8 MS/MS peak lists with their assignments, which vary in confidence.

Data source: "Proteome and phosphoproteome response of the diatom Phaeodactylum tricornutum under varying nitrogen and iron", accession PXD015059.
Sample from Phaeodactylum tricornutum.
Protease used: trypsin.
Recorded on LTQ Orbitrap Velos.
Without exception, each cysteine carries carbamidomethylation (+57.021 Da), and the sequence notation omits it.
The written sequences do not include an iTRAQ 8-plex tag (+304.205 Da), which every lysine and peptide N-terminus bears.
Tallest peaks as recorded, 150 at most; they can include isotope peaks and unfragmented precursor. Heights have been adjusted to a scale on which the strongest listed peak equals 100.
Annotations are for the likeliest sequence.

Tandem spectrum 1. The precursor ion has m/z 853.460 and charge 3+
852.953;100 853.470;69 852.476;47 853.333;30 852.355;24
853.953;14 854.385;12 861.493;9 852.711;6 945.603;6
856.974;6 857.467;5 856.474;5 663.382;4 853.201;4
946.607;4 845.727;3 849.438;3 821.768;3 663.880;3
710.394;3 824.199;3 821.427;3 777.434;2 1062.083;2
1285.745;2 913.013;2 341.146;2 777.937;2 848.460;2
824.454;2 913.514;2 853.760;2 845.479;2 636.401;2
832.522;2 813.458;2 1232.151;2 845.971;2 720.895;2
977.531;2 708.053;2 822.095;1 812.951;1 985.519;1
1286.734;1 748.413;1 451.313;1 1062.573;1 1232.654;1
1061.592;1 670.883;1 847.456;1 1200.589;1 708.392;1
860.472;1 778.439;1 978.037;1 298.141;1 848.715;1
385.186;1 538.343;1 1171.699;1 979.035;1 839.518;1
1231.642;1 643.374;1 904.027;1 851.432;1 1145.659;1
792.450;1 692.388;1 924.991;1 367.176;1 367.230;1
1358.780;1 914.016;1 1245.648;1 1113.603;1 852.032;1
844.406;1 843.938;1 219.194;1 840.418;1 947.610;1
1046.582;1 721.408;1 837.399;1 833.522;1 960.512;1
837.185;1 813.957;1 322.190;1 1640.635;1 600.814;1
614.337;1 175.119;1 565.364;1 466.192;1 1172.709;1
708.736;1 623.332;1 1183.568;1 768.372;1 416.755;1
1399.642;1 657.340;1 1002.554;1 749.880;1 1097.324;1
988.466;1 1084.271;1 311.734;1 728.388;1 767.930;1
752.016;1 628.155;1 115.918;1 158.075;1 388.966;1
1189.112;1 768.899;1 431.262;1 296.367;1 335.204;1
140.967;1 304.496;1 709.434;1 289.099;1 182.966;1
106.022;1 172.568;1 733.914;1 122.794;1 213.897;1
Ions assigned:
ion	m/z
y1 +K	451.313
y2 +S	538.343
y4 +GD	710.394
y6 +QF	985.519
y7 +Q	1113.603
y8 +S	1200.589
y8++	600.814
y9++ +I	657.340
y12++ +PWT	849.438
b5	748.413
b6 +I	861.493
b9 +PWT	1245.648
b10 +I	1358.780
y4-H2O	692.388
y8-NH3	1183.568
y12-H2O++	840.418
prec-H2O+++	847.456
Proposed peptides:
1. SAGDLIPWTISQQFGDSK (confidence 90%)
PTMs: only the fixed ones

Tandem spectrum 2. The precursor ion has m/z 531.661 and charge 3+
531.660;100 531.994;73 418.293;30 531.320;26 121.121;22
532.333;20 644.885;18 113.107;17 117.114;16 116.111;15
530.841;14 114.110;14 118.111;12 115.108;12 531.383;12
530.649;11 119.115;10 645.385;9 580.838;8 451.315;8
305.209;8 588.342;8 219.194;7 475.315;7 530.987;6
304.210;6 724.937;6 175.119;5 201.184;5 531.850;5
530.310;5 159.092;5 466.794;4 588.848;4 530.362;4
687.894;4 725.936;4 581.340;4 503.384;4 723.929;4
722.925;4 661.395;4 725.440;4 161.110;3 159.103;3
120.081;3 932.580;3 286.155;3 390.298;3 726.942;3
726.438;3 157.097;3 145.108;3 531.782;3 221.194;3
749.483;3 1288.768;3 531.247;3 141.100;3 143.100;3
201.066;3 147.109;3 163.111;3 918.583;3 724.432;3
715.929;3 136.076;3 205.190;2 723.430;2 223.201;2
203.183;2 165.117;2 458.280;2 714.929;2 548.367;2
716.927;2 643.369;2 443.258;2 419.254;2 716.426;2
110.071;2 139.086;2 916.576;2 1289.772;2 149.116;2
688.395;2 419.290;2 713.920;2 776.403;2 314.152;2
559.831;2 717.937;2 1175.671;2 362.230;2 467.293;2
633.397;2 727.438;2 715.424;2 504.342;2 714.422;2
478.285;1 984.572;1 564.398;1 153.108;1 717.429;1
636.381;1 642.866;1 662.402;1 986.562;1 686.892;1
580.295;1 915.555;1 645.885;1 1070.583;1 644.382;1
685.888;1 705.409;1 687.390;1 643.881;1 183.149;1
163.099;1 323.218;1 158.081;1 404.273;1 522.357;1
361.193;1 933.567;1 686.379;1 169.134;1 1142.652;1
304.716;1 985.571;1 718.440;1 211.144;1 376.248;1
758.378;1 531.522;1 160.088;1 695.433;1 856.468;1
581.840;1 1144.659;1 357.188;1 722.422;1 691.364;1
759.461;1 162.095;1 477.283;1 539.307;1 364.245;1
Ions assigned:
ion	m/z
y1 +K	451.315
y2++ +R	304.210
y5 +PLD	932.580
y5++	466.794
y6++ +W	559.831
y7 +G	1175.671
y7++	588.342
b1 +I	418.293
b2 +G	475.315
b3 +W	661.395
b6 +PLD	986.562
b7 +R	1142.652
y3-NH3	705.409
y5-NH3	915.555
y5-NH3++	458.280
a1	390.298
a3	633.397
prec+++	531.660
imm W	159.092
intact tag	305.209
reporter	113.107
reporter	114.110
reporter	115.108
reporter	116.111
reporter	117.114
reporter	118.111
reporter	119.115
reporter	121.121
y5++ isotope	467.293
prec+++ isotope	531.994
prec+++ 2nd isotope	532.333
y7++ isotope	588.848
b3 isotope	662.402
Proposed peptides:
1. IGWPLDRK (confidence 55%)

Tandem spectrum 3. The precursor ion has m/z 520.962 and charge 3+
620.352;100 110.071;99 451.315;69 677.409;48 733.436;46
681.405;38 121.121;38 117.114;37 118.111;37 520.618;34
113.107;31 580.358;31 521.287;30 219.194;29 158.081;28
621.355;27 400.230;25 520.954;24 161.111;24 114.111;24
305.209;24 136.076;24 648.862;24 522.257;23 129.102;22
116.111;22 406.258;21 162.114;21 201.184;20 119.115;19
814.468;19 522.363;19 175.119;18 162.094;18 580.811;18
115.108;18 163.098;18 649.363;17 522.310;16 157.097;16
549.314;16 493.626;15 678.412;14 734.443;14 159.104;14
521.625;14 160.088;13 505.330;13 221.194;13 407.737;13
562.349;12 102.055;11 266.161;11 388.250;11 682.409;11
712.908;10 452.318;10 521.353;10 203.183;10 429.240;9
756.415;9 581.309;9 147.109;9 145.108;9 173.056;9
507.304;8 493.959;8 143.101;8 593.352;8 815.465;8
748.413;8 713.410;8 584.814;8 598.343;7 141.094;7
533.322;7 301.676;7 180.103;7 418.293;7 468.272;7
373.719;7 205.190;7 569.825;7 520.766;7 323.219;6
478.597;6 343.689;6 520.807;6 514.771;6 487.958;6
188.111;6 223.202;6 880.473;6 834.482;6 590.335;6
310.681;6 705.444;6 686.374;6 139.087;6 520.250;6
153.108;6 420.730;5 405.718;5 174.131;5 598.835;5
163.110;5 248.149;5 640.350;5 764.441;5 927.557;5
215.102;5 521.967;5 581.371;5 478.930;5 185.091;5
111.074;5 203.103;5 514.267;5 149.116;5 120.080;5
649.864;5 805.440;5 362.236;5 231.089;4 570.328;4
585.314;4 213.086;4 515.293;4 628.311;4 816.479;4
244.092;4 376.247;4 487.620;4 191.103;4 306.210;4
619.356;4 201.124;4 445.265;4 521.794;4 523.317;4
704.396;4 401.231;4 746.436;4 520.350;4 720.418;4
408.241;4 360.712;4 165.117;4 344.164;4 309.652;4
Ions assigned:
ion	m/z
y1 +K	451.315
y2 +E	580.358
y3 +T	681.405
b1 +T	406.258
b2 +V	505.330
b3 +D	620.352
b4 +L	733.436
b5 +M(+15.99)	880.473
y2-H2O	562.349
y4-CH4SO	764.441
y4-H2O++	405.718
a4	705.444
imm E	102.055
intact tag	305.209
reporter	113.107
reporter	114.111
reporter	115.108
reporter	116.111
reporter	117.114
reporter	118.111
reporter	119.115
reporter	121.121
intact tag isotope	306.210
y1 isotope	452.318
b3 isotope	621.355
y3 isotope	682.409
b4 isotope	734.443
Proposed peptides:
1. TVDLM(+15.99)TEK (confidence 95%)
PTMs: oxidation on M5

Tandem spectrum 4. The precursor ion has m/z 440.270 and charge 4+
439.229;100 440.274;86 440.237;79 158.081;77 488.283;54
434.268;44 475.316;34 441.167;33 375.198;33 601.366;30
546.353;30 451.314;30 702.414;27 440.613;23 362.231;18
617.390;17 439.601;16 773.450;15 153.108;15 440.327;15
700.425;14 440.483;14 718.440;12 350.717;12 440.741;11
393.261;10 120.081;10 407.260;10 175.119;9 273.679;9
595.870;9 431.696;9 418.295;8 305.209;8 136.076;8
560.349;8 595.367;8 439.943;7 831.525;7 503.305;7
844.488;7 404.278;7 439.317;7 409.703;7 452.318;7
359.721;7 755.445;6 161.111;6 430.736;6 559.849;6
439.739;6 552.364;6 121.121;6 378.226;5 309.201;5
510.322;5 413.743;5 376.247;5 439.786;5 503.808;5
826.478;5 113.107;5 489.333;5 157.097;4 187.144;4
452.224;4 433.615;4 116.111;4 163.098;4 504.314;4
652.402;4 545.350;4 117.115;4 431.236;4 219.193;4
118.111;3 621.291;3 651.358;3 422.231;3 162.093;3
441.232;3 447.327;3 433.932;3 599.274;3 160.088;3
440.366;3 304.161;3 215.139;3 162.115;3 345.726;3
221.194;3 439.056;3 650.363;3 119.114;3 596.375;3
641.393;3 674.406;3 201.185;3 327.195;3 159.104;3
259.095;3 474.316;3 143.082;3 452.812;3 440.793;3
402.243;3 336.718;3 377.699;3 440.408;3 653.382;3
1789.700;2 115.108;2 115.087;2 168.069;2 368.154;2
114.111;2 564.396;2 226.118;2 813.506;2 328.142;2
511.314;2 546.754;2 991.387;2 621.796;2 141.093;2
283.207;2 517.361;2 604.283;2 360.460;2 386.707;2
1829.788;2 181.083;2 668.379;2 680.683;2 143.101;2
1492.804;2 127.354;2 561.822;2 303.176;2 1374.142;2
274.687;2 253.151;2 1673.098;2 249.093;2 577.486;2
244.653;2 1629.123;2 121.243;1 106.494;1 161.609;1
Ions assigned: nothing assigned
Proposed peptides: no reliable match

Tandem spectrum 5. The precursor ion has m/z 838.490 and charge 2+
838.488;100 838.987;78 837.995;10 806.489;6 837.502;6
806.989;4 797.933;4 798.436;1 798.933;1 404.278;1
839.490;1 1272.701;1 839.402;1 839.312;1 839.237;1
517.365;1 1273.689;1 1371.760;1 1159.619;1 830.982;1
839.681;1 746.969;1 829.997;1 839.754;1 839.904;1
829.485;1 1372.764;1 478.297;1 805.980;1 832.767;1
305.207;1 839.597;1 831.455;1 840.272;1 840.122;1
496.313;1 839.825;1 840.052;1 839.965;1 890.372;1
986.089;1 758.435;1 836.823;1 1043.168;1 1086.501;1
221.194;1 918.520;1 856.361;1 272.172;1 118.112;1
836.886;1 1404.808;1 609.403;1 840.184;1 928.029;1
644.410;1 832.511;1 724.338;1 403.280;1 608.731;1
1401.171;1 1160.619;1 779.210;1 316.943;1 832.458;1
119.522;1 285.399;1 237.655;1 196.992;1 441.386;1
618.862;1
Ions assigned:
ion	m/z
y2 +PR	272.172
y10	1159.619
y11 +L	1272.701
b1 +V	404.278
b2 +L	517.365
b6	918.520
b10	1404.808
prec-CH4SO++	806.489
prec-H2O++	829.485
prec++	838.488
reporter	118.112
prec-CH4SO++ isotope	806.989
prec++ isotope	838.987
y10 isotope	1160.619
Proposed peptides:
1. VLGSQELLM(+15.99)LPR (confidence 50%)

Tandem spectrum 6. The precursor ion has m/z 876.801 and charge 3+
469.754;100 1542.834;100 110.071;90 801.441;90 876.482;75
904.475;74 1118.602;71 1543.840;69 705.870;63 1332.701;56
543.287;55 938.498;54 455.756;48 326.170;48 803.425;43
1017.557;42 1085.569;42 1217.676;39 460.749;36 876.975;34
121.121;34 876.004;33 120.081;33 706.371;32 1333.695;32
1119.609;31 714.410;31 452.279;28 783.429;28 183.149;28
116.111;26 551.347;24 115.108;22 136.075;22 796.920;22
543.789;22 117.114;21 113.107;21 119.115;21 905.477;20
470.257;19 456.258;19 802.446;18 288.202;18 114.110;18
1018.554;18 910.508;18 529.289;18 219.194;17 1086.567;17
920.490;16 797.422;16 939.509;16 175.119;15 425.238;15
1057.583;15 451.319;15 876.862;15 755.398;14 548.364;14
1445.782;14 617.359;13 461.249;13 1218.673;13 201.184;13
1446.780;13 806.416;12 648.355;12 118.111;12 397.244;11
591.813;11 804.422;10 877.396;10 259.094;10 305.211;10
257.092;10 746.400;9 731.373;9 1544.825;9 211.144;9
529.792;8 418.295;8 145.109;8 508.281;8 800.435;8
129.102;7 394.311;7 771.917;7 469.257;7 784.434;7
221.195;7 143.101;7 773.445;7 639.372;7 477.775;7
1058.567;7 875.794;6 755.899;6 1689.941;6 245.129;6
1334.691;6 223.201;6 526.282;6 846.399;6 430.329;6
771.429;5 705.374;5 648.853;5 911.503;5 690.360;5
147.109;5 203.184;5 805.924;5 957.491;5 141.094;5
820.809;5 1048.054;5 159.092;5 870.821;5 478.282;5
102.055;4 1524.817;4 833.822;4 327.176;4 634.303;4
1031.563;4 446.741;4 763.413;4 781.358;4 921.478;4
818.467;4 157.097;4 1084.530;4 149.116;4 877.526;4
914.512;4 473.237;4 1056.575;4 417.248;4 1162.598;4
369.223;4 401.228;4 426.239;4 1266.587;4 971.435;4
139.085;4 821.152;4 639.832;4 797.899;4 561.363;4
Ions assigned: nothing assigned
Proposed peptides: unidentified

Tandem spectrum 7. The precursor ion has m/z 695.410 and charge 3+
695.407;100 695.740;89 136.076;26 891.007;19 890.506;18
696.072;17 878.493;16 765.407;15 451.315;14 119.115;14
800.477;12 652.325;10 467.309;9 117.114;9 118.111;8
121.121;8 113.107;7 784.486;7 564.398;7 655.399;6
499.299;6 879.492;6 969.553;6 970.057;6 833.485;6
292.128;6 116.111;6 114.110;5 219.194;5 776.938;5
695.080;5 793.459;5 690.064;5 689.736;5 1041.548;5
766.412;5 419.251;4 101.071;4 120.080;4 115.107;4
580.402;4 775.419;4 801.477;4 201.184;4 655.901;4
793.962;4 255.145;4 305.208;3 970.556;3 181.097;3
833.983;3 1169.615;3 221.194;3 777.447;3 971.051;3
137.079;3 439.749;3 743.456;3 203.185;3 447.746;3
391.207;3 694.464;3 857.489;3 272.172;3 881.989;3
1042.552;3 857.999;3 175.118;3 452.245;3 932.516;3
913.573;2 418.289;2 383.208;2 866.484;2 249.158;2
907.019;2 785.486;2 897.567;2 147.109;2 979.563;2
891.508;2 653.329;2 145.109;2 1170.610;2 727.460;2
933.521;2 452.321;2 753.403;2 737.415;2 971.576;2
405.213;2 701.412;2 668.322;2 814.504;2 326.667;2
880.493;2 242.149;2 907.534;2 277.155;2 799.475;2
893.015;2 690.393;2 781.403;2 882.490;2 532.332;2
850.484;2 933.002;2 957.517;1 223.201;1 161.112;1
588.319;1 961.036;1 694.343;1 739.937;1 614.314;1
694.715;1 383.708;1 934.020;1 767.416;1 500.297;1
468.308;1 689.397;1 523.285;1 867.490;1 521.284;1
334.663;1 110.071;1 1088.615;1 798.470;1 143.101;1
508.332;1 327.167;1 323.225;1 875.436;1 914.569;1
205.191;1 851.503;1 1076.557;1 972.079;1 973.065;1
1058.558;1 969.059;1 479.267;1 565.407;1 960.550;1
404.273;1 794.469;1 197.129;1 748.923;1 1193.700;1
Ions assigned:
ion	m/z
y1 +R	175.118
y2 +P	272.172
y4 +QV	499.299
y5 +D	614.314
y11++	655.399
y14++ +GAD	776.938
y15++ +L	833.485
b1 +N	419.251
b2 +L	532.332
b5 +GAD	775.419
b8 +VTL	1088.615
b12++	793.459
b13++ +Q	857.489
b14++ +V	907.019
y2-NH3	255.145
y6-NH3	753.403
y7-NH3	866.484
y8-NH3	979.563
y10-NH3	1193.700
b7-H2O	957.517
prec-H2O+++	689.397
prec-NH3+++	689.736
prec+++	695.407
LGA internal	242.149
imm Q	101.071
intact tag	305.208
reporter	113.107
reporter	114.110
reporter	115.107
reporter	116.111
reporter	117.114
reporter	118.111
reporter	119.115
reporter	121.121
y11++ isotope	655.901
prec-NH3+++ isotope	690.064
prec-NH3+++ 2nd isotope	690.393
prec+++ isotope	695.740
prec+++ 2nd isotope	696.072
b12++ isotope	793.962
b12++ 2nd isotope	794.469
y15++ isotope	833.983
y7-NH3 isotope	867.490
Proposed peptides:
1. NLGADVTLIIRDQVPR (confidence 90%)
PTMs: only the fixed ones

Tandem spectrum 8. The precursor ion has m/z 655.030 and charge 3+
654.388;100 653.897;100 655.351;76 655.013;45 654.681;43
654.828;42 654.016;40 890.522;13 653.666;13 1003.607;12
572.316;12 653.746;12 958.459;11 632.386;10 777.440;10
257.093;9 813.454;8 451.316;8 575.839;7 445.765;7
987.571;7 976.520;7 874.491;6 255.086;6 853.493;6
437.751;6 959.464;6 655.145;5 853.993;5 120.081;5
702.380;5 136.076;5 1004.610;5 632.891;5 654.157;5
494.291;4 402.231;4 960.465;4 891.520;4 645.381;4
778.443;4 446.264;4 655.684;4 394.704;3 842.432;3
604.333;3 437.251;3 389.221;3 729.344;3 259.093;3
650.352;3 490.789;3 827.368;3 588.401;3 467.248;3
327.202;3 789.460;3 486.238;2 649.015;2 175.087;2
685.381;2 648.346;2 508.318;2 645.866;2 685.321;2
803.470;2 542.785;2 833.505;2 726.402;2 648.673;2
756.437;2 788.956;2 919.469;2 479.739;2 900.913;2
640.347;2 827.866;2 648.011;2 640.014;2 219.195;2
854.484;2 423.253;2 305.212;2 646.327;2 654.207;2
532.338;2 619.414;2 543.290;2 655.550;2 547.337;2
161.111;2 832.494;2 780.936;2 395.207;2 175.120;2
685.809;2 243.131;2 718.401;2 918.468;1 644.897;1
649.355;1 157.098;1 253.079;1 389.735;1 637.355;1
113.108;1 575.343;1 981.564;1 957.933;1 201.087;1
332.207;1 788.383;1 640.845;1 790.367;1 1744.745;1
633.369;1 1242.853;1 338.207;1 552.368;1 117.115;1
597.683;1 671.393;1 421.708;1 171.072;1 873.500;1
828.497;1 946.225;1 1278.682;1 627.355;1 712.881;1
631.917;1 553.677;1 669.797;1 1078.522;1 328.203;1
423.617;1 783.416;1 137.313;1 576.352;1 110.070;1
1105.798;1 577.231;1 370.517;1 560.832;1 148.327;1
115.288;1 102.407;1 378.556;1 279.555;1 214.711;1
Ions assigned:
ion	m/z
y1 +R	175.120
y5	572.316
y7 +AL	756.437
y8 +G	813.454
y9 +Y	976.520
b5	803.470
b6 +A	874.491
b7 +L	987.571
b10 +YGA	1278.682
imm Y	136.076
intact tag	305.212
reporter	113.108
reporter	117.115
Proposed peptides:
1. GALQEALYGALPSNVR (confidence 95%)
PTMs: only the fixed ones